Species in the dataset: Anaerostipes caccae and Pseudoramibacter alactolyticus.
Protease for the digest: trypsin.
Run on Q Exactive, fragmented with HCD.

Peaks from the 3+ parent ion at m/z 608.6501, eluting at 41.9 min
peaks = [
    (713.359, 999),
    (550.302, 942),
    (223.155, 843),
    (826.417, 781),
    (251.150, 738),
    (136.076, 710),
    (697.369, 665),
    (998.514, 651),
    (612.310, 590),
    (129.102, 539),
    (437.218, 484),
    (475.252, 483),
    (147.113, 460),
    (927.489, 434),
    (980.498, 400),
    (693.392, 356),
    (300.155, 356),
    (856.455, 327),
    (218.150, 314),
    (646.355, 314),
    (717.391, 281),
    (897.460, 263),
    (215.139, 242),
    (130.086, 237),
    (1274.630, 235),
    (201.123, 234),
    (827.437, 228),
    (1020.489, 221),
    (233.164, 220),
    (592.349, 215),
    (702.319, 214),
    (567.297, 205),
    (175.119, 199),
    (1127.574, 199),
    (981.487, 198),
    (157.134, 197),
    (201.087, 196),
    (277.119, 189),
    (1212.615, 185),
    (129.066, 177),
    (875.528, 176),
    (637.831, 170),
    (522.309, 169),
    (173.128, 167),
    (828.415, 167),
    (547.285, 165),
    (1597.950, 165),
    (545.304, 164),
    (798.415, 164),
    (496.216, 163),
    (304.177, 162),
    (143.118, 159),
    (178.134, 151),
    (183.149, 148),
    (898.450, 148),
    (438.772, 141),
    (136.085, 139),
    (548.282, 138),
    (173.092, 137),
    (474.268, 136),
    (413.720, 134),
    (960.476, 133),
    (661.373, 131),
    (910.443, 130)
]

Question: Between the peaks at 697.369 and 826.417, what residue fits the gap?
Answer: The peaks are 129.048 apart, matching glutamate (E) with residue mass 129.043.

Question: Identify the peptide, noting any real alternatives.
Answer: HLADIFEATITHGAEAK
Assignment confidence: 99%

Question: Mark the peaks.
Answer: y1 (147.113) | y2 (218.150) | y5 (475.252) | y6 (612.310) | y7 (713.359) | y8(2+) (413.720) | y9 (927.489) | y11 (1127.574) | y12 (1274.630) | y12(2+) (637.831) | b2 (251.150) | b4 (437.218) | b5 (550.302) | b6 (697.369) | b7 (826.417) | b8 (897.460) | b9 (998.514) | b11 (1212.615) | y1-H2O (129.102) | y1-NH3 (130.086) | y2-NH3 (201.123) | y10-NH3 (981.487) | b3-H2O (304.177) | b9-H2O (980.498) | b10-H2O(2+) (547.285) | a2 (223.155) | a5 (522.309) | a7 (798.415) | int GA (129.066) | int AT (173.092) | int EA (201.087) | int TI (215.139) | int FE (277.119) | int LAD (300.155)

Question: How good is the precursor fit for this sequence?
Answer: The m/z calculates to 608.6477, so the error is +3.9 ppm.

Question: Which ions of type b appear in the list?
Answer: b2, b4, b5, b6, b7, b8, b9 and b11.